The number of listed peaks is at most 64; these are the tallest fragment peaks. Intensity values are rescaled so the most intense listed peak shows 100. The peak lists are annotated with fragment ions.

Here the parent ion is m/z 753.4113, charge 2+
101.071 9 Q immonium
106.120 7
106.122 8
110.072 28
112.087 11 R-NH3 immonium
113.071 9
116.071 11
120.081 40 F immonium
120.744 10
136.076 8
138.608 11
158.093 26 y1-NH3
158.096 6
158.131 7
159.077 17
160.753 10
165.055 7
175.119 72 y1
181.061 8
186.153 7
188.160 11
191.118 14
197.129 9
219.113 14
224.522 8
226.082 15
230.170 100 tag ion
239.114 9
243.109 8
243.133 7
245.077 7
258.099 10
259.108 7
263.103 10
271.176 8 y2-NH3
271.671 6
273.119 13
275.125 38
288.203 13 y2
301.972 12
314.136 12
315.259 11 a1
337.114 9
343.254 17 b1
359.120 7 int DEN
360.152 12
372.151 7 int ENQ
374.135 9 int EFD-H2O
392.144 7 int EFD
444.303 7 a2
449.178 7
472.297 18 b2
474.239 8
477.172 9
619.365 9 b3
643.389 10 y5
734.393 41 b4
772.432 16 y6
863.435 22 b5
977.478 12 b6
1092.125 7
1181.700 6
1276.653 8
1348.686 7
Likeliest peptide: [+229.1629]-IEFDENQIIR (99%)
Modifications: a TMT 6/10/11-plex tag on the N-terminus | Calculated monoisotopic mass: 1504.8088 Da | Mass error: -0.5 ppm | Bond coverage: 8 of 9

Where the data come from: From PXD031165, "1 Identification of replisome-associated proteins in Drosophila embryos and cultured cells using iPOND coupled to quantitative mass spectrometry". Organism of origin: Drosophila melanogaster. Experimental condition: material: whole embryos; time: 3-5 h after egg laying (post-MZT); extract: iPOND streptavidin pull-down of EdU-labelled nascent chromatin; multiplexed conditions: EdU pulse and thymidine chase replicates. enzyme=trypsin. Fragmentation: HCD.